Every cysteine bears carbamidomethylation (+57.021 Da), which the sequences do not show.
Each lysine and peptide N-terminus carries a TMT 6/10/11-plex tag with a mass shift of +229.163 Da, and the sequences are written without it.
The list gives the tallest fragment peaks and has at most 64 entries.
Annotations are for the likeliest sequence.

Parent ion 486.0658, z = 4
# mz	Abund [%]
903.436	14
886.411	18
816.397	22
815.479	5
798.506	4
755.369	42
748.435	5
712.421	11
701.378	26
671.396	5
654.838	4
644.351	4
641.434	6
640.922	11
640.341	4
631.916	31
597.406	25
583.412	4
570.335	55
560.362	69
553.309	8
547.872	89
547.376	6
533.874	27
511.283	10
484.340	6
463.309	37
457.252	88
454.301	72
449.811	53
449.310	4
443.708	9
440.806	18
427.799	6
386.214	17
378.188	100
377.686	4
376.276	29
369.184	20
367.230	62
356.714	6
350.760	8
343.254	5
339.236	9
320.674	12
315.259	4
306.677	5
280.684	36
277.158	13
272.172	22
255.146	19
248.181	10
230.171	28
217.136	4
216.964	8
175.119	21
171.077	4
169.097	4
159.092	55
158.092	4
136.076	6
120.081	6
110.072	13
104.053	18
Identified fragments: 230.171 (tag ion), 272.172 (y3-NH3 2+), 280.684 (y3 2+), 315.259 (a1), 343.254 (b1), 350.760 (b2 2+), 376.276 (y1), 440.806 (b4-H2O 2+), 449.811 (b4 2+), 463.309 (y2), 547.872 (b6 2+), 560.362 (y3), 597.406 (b7 2+), 631.916 (b8-H2O 2+), 640.922 (b8 2+), 748.435 (y5)
Ranking:
* IKPTPVVSTPSK - 99%
Modified residues: only the fixed ones | Chemical formula: C81[13C]12H160N17[15N]3O23 | Calculated mass: 1940.2279 Da | Explained intensity: 35% | Bonds covered: 9 of 11 | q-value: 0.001 | Source protein: Nucleoprotein TPR (Tpr, F1MA98) | Residues: 1668-1679 | Species: Rattus norvegicus | Measured neutral mass: 1940.234 Da | Termini: one end was not made by the enzyme | Stretches of unproven order: P3-T4, P5-V6

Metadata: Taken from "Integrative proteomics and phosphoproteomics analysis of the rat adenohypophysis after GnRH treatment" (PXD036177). Sample organism: Rattus norvegicus. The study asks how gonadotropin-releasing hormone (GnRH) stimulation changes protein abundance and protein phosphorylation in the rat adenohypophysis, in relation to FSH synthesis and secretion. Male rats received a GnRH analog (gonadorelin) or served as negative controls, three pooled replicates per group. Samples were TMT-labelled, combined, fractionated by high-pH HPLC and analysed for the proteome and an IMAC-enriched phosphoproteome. Conditions of this sample: material: adenohypophysis; multiplexed conditions: negative control and GnRH (gonadorelin) treated. The protease here was trypsin. Which instrument and fragmentation? Q Exactive HF and HCD.